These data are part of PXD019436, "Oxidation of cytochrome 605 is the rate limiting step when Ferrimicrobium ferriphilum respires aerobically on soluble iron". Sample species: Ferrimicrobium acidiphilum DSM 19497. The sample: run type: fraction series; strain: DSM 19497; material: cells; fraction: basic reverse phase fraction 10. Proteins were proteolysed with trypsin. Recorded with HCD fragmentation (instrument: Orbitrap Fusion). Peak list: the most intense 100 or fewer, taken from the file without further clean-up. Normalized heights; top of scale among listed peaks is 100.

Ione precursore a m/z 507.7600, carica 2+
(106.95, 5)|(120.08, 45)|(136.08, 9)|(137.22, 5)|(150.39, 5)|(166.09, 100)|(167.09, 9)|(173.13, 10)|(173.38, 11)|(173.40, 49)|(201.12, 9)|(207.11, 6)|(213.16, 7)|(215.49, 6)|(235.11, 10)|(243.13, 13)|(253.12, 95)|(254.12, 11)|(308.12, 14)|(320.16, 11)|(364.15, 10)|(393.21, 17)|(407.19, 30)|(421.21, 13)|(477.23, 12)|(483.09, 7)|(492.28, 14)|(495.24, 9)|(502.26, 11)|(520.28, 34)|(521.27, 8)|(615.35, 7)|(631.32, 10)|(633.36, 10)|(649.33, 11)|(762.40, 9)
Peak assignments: immonium F 120.08 | immonium Y 136.08 | y_1 166.09 | y_1 13C 167.09 | a_2 173.13 | b_2 201.12 | internal VL 213.16 | y_2-H2O 235.11 | internal LE 243.13 | y_2 253.12 | y_2 13C 254.12 | internal SGY 308.12 | internal GYV 320.16 | y_3-H2O 364.15 | a_4 393.21 | internal SGYV 407.19 | b_4 421.21 | y_4-H2O 477.23 | a_5 492.28 | y_4 495.24 | b_5-H2O 502.26 | b_5 520.28 | b_6-H2O 615.35 | b_6 633.36 | b_7 762.40
Possible peptides:
1. LSGYVLESF (0.99)
Mods: none
Elemental formula: C48H71N9O15
Calculated mass: 1013.5070 Da
Precursor error: -1.5 ppm
Matched intensity: 81%
Bond coverage: 6 of 8
Protein: Bacterial extracellular solute-binding protein (FEAC_02050, A0A0D8FX36)
Protein positions: 276-284
Taxon: Ferrimicrobium acidiphilum
Precursor neutral mass: 1013.505 Da
Termini: one end was not made by the enzyme